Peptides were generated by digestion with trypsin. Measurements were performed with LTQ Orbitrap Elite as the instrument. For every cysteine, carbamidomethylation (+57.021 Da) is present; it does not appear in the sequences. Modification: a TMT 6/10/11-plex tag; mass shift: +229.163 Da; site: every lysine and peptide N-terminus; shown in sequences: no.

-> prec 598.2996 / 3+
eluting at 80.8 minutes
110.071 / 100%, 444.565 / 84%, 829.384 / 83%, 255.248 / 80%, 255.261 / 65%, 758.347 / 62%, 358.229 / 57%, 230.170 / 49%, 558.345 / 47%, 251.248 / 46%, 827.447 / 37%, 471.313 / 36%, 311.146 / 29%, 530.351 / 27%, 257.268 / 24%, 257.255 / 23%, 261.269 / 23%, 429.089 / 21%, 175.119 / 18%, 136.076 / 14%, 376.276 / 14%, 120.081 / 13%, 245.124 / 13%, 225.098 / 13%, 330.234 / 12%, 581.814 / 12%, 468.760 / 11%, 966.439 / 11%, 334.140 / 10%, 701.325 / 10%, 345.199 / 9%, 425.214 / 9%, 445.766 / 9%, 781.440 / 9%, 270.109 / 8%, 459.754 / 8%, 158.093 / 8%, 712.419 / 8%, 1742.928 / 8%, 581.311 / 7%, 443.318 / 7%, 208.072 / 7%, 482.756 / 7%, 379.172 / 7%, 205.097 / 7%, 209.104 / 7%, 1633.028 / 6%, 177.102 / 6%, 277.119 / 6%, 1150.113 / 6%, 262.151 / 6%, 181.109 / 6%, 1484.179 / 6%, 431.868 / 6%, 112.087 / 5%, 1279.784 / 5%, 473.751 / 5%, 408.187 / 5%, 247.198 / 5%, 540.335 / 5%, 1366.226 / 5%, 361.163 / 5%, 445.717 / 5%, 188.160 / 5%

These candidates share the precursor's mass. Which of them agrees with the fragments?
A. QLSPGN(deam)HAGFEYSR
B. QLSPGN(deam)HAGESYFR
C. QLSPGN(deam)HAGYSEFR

The answer is A, QLSPGN(deam)HAGFEYSR.

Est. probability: 0.99
What each peak is:
- H immonium, 110.071
- R-NH3 immonium, 112.087
- F immonium, 120.081
- Y immonium, 136.076
- y1-NH3, 158.093
- y1, 175.119
- int. GF-CO, 177.102
- int. HA-CO, 181.109
- int. GF, 205.097
- int. HA, 209.104
- tag ion, 230.170
- y2-NH3, 245.124
- y2, 262.151
- int. PGN(deam), 270.109
- int. FE, 277.119
- a1, 330.234
- int. GFE, 334.140
- b1, 358.229
- y3-NH3, 408.187
- y3, 425.214
- a2, 443.318
- b2, 471.313
- b7-H2O²⁺, 473.751
- b7²⁺, 482.756
- a3, 530.351
- b3-H2O, 540.335
- b3, 558.345
- y5, 701.325
- b5, 712.419
- y6, 758.347
- b6, 827.447
- y7, 829.384
- y8, 966.439